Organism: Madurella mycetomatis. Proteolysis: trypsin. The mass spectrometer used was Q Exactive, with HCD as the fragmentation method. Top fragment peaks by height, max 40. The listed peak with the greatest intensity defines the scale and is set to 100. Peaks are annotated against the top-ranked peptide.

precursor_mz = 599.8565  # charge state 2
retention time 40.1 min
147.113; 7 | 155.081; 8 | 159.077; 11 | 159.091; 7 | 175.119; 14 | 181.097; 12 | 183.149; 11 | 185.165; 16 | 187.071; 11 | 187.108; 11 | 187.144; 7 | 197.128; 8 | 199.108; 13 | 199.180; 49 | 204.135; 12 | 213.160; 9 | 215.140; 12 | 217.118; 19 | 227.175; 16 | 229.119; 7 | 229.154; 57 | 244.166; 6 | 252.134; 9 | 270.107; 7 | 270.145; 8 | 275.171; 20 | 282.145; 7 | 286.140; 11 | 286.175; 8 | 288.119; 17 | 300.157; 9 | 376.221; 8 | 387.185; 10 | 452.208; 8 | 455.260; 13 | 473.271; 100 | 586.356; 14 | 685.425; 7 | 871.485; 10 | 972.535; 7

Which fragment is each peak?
[(147.113, "y1"), (204.135, "y2"), (275.171, "y3"), (376.221, "y4"), (473.271, "y5"), (586.356, "y6"), (685.425, "y7"), (871.485, "y9"), (972.535, "y10"), (227.175, "b2"), (187.108, "y2-NH3"), (455.260, "y5-H2O"), (199.180, "a2"), (159.077, "int(TG)"), (181.097, "int(PT-H2O)"), (185.165, "int(VI-CO)"), (187.071, "int(GE)"), (187.144, "int(LT-CO)"), (197.128, "int(LT-H2O)"), (199.108, "int(PT)"), (213.160, "int(VI)"), (215.140, "int(LT)"), (229.119, "int(EV)"), (252.134, "int(PTA-H2O)"), (270.107, "int(TGE-H2O)"), (270.145, "int(PTA)"), (286.140, "int(GEV)"), (288.119, "int(TGE)"), (387.185, "int(TGEV)")]

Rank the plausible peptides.
LLTGEVIPTAGK (0.99)

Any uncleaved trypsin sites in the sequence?
None.